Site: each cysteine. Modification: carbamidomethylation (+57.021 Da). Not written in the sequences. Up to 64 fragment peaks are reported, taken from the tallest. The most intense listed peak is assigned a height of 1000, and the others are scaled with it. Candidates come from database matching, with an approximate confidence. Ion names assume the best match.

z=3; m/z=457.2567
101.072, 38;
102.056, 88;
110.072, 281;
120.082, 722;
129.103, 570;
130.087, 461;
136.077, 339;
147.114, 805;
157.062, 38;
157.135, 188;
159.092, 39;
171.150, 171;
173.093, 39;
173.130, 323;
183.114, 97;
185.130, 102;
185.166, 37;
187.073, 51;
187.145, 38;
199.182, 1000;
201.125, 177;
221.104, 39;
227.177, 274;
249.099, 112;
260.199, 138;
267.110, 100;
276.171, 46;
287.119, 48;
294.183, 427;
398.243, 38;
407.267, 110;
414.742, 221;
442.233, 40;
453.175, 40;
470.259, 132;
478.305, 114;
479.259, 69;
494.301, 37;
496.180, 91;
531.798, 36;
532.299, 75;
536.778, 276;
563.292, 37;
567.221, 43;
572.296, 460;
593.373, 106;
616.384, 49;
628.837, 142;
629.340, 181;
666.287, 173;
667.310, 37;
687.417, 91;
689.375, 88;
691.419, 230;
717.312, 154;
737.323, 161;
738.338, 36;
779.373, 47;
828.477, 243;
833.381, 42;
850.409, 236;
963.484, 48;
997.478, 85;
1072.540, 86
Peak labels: 147.11 y1, 294.18 y2, 407.27 y3, 478.31 y4, 691.42 y6, 828.48 y7, 414.74 y7++, 479.26 y8++, 1072.54 y9, 536.78 y9++, 572.30 y10++, 628.84 y11++, 227.18 b2, 129.10 y1-H2O, 130.09 y1-NH3, 276.17 y2-H2O, 470.26 y8-H2O++, 563.29 y10-H2O++, 199.18 a2, 157.14 internal LA-CO, 185.13 internal LA, 187.07 internal AN[Deamidated], 249.10 internal EH-H2O, 267.11 internal EH, 398.24 internal NVAL, 453.18 internal AN[Deamidated]EH, 496.18 internal N[Deamidated]EHN, 102.06 imm E, 110.07 imm H, 120.08 imm F, 629.34 y11++ isotope
Candidate sequences:
* ILAN[Deamidated]EHNVALFK: 0.99
Molecular formula: C63H100N16O18 | Precursor error: +5.9 ppm | Share of listed intensity explained: 71% | Cleavages seen: 10 of 11 | Organism: Homo sapiens | Observed mass: 1368.748 Da | Order not shown by the fragments: N7-V8

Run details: The specimen is from Homo sapiens. Recorded for this sample: material: cell line. The method of fragmentation was HCD.